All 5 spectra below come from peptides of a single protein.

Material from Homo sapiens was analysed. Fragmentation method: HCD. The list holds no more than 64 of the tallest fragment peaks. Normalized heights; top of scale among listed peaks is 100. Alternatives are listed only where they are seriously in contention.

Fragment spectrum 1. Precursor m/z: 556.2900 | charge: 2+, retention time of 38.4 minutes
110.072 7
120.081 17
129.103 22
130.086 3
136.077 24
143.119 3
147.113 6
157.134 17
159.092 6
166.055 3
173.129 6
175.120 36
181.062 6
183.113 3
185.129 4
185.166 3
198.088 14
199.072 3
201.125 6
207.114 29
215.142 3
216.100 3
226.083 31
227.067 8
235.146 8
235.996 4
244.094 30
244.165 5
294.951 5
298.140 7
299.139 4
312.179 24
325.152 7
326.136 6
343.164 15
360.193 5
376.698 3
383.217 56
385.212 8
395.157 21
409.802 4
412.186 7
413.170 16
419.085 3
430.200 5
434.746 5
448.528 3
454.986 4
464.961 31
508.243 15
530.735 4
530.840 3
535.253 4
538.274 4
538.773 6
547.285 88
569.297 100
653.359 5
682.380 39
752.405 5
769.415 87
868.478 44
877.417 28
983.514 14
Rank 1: QN[+0.9840]VSLWAHR
P(correct): 99%
Explained peaks:
| m/z | ion |
|---|---|
| 110.072 | Imm-H |
| 159.092 | Imm-W |
| 173.129 | int. SL-CO |
| 175.120 | y1 |
| 183.113 | int. SL-H2O |
| 201.125 | int. SL |
| 216.100 | a2 |
| 226.083 | b2-H2O |
| 227.067 | b2-NH3 |
| 244.094 | b2 |
| 312.179 | y2 |
| 325.152 | b3-H2O |
| 326.136 | b3-NH3 |
| 343.164 | b3 |
| 376.698 | y6-NH3 2+ |
| 383.217 | y3 |
| 385.212 | y6 2+ |
| 412.186 | b4-H2O |
| 413.170 | b4-NH3 |
| 430.200 | b4 |
| 434.746 | y7 2+ |
| 547.285 | prec-H2O 2+ |
| 569.297 | y4 |
| 682.380 | y5 |
| 769.415 | y6 |
| 868.478 | y7 |
| 983.514 | y8 |

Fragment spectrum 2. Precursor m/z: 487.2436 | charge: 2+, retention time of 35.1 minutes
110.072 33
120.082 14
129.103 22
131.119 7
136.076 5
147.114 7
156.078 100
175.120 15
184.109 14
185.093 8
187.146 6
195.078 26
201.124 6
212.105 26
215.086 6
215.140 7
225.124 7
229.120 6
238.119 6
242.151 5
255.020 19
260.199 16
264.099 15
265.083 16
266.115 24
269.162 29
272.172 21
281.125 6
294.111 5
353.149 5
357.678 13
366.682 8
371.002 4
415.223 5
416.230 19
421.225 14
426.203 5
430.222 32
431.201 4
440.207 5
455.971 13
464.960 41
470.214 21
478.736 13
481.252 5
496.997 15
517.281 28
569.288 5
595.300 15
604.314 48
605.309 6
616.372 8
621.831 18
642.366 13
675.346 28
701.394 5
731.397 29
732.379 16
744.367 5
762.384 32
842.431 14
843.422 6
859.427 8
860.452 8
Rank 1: NPSASTFLH
P(correct): 99%
Explained peaks:
| m/z | ion |
|---|---|
| 110.072 | Imm-H |
| 120.082 | Imm-F |
| 156.078 | y1 |
| 184.109 | a2 |
| 185.093 | int. PS |
| 195.078 | b2-NH3 |
| 212.105 | b2 |
| 269.162 | y2 |
| 281.125 | b3-H2O |
| 353.149 | b4-NH3 |
| 416.230 | y3 |
| 430.222 | y8 2+ |
| 478.736 | prec-NH3 2+ |
| 517.281 | y4 |
| 604.314 | y5 |
| 675.346 | y6 |
| 744.367 | y7-H2O |
| 762.384 | y7 |
| 859.427 | y8 |

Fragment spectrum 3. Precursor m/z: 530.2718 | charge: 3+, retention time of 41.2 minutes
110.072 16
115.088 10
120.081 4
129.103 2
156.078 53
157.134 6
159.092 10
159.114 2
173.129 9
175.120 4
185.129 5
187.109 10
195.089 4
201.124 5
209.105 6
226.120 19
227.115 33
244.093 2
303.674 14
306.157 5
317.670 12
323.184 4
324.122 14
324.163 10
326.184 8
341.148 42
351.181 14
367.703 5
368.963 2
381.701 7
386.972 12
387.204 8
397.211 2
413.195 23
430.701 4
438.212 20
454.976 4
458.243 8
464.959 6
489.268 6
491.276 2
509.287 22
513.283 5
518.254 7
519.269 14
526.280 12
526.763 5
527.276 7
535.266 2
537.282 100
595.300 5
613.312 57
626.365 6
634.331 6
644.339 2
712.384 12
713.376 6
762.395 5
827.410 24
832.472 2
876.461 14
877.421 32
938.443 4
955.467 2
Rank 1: SVHGGVPQN[+0.9840]VSLWAH
P(correct): 99%
Explained peaks:
| m/z | ion |
|---|---|
| 110.072 | Imm-H |
| 156.078 | y1 |
| 159.092 | Imm-W |
| 159.114 | a2 |
| 173.129 | int. SL-CO |
| 187.109 | b2 |
| 195.089 | int. HG |
| 201.124 | int. SL |
| 209.105 | y2-H2O |
| 226.120 | int. PQ |
| 227.115 | y2 |
| 244.093 | int. QN[+0.9840] |
| 306.157 | b3-H2O |
| 317.670 | b7 2+ |
| 341.148 | int. PQN[+0.9840] |
| 351.181 | int. VHGG |
| 381.701 | b8 2+ |
| 387.204 | int. SLW |
| 413.195 | y3 |
| 430.701 | b9-NH3 2+ |
| 438.212 | b5 |
| 458.243 | int. SLWA |
| 509.287 | a6 |
| 518.254 | y9-NH3 2+ |
| 519.269 | b6-H2O |
| 526.280 | y4 |
| 526.763 | y9 2+ |
| 537.282 | b6 |
| 595.300 | y5-H2O |
| 613.312 | y5 |
| 634.331 | b7 |
| 712.384 | y6 |
| 762.395 | b8 |
| 827.410 | y7 |
| 877.421 | b9 |
| 938.443 | y8-NH3 |
| 955.467 | y8 |

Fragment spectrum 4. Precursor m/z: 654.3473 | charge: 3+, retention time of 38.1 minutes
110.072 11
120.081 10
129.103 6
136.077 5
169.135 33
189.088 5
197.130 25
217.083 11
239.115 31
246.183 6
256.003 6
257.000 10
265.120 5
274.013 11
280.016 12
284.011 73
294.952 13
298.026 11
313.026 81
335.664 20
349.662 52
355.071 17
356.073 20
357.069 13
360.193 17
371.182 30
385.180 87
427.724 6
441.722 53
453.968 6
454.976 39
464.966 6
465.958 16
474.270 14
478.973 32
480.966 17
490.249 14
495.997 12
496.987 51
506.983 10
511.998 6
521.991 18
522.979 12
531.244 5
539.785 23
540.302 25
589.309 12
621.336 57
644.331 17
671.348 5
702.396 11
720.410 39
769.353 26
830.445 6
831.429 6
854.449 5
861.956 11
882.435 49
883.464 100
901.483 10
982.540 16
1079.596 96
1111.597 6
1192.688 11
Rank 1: THHANHALPVYVFTRPT
P(correct): 99%
Explained peaks:
| m/z | ion |
|---|---|
| 110.072 | Imm-H |
| 120.081 | Imm-F |
| 136.077 | Imm-Y |
| 169.135 | int. PV-CO |
| 197.130 | int. PV |
| 239.115 | b2 |
| 349.662 | b6 2+ |
| 360.193 | int. PVY |
| 385.180 | b7 2+ |
| 441.722 | b8 2+ |
| 474.270 | y4 |
| 490.249 | b9 2+ |
| 539.785 | b10 2+ |
| 540.302 | y9 2+ |
| 621.336 | y5 |
| 702.396 | y6-H2O |
| 720.410 | y6 |
| 769.353 | b7 |
| 854.449 | a8 |
| 861.956 | y15 2+ |
| 882.435 | b8 |
| 883.464 | y7 |
| 982.540 | y8 |
| 1079.596 | y9 |
| 1192.688 | y10 |

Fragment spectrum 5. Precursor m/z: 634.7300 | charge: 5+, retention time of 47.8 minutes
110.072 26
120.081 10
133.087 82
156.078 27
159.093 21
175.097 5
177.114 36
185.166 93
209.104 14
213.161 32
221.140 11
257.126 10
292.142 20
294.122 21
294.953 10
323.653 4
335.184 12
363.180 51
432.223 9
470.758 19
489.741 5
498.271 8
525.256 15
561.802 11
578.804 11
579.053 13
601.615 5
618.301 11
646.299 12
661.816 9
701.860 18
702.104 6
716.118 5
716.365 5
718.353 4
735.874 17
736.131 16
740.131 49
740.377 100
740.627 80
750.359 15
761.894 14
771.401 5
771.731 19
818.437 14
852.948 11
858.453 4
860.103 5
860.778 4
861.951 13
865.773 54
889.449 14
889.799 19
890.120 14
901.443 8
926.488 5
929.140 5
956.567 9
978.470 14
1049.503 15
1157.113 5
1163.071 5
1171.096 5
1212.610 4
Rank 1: LVPGHAPGEPQLRPVGELSWADIDHLQTH
P(correct): 90%
Explained peaks:
| m/z | ion |
|---|---|
| 110.072 | Imm-H |
| 156.078 | y1 |
| 159.093 | Imm-W |
| 185.166 | a2 |
| 213.161 | b2 |
| 257.126 | y2 |
| 292.142 | int. PGH |
| 363.180 | int. PGHA |
| 432.223 | y7 2+ |
| 489.741 | y8 2+ |
| 498.271 | y4 |
| 525.256 | y9 2+ |
| 618.301 | y10 2+ |
| 661.816 | y11 2+ |
| 718.353 | y12 2+ |
| 750.359 | y6 |
| 771.401 | y20 3+ |
| 858.453 | b9 |
| 865.773 | y23 3+ |
| 889.449 | y24 3+ |
| 978.470 | y8 |
| 1049.503 | y9 |
| 1212.610 | y21-NH3 2+ |

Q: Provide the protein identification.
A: Hyaluronidase-2 (HYAL2, Q12891).

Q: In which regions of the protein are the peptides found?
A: SVHGGVPQNVSLWAH (95-109), QNVSLWAHR (102-110), THHANHALPVYVFTRPT (281-297), NPSASTFLH (380-388), LVPGHAPGEPQLRPVGELSWADIDHLQTH (396-424).

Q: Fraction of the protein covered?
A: The coverage comes to 71 of 473 residues, or 15%.